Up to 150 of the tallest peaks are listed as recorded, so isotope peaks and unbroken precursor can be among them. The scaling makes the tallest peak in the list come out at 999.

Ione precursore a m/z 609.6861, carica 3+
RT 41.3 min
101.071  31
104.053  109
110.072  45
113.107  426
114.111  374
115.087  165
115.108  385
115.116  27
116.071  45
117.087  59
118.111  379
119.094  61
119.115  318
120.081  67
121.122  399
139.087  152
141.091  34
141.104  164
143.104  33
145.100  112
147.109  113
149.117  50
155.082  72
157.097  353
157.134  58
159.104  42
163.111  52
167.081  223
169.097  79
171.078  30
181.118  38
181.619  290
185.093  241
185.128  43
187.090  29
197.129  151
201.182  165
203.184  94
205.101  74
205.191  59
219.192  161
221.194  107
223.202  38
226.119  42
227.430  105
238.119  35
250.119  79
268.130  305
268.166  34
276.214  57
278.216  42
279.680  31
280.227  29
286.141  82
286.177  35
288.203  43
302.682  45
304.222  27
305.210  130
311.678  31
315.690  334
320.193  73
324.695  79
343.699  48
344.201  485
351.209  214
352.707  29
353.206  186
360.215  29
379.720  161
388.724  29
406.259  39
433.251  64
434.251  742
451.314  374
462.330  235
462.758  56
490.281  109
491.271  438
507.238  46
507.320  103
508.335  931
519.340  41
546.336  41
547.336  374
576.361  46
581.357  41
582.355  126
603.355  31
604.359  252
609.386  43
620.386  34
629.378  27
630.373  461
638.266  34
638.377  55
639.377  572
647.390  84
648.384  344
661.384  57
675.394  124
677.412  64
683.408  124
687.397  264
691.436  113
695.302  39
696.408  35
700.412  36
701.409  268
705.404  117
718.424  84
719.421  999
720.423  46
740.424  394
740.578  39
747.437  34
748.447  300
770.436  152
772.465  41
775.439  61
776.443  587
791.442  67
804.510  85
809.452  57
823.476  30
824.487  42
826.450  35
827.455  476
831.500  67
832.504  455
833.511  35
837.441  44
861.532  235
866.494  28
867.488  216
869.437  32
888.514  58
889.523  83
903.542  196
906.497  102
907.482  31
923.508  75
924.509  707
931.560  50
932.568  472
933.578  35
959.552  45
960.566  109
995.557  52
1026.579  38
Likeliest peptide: (itraq8)-EITALAPSTM(cam)K(itraq8)
Probability: 90%
Lower-ranked matches: none found
Modifications: an iTRAQ 8-plex tag on the N-terminus, carbamidomethylation on M10 and an iTRAQ 8-plex tag on K11; Molecular formula: C66[13C]14H139N19[15N]2O24S; Monoisotopic mass: 1826.0433 Da; Precursor mass error: -3.7 ppm; Backbone bonds with an ion: 10 of 10; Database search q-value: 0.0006; Neutral mass: 1826.036 Da; Residues whose order the peaks leave open: none
Peaks accounted for:
104.053 imm. M
113.107 reporter ion
114.111 reporter ion
115.108 reporter ion
115.116 reporter ion
118.111 reporter ion
119.115 reporter ion
121.122 reporter ion
268.130 int. PST-H2O
268.166 int. ITA-H2O
286.141 int. PST
286.177 int. ITA
305.210 cleaved tag
311.678 y2-NH3++
320.193 y2++
406.259 a1
434.251 b1
451.314 y1
462.758 y5++
519.340 a2
547.336 b2
620.386 a3
630.373 b3-H2O
639.377 y2
648.384 b3
701.409 b4-H2O
719.421 b4
720.423 b4 isotope
740.424 y3
804.510 a5
809.452 y4-H2O
827.455 y4
832.504 b5
833.511 b5 isotope
903.542 b6
906.497 y5-H2O
907.482 y5-NH3
924.509 y5

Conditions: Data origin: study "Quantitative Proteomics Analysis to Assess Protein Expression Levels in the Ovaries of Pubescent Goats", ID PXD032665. organism=Capra hircus. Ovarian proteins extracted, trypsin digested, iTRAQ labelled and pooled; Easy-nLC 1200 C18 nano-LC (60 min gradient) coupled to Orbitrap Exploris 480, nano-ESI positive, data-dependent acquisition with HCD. Conditions of this sample: strain: Anhui white goat; material: ovary; itraq mix: prepubertal and pubertal ovaries. Digestion of the proteins employed trypsin.